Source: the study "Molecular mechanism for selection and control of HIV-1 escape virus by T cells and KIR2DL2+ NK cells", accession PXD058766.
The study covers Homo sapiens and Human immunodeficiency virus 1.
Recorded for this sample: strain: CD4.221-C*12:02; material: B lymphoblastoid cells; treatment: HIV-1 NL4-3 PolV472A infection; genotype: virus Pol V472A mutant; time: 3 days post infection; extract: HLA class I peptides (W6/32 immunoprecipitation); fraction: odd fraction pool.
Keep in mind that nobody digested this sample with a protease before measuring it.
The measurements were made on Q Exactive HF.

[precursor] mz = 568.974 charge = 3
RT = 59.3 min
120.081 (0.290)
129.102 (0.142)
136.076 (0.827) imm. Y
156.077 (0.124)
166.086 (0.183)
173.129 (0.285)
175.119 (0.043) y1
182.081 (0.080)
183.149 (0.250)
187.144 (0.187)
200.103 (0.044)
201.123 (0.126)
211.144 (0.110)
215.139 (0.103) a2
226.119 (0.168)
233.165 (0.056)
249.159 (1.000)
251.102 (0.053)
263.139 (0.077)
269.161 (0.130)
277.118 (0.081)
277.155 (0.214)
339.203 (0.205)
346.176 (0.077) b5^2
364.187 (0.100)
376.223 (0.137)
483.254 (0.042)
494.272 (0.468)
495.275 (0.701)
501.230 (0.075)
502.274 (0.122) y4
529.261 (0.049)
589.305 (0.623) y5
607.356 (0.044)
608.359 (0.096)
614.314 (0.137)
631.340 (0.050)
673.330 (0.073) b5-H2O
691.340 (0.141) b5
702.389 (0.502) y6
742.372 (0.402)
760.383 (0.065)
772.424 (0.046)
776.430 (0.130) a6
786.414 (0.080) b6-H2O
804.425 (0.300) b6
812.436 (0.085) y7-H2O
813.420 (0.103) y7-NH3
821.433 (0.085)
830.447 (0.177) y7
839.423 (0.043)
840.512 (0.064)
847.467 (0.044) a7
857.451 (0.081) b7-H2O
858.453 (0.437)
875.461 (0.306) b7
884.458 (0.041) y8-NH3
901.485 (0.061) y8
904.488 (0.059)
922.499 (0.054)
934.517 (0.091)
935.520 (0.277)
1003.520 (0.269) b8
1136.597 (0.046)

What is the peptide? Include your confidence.
ELREYLAQLSNNVR
Match confidence: secure, 99%

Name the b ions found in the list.
b5, b6, b7 and b8.

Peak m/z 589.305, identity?
m/z 589.305 is due to y5, that is, the last 5 residues (SNNVR), charge 1+.

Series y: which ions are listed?
y1, y4, y5, y6, y7 and y8.

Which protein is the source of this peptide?
Divergent protein kinase domain 2A (DIPK2A, Q8NDZ4, Homo sapiens), residues 417 to 430.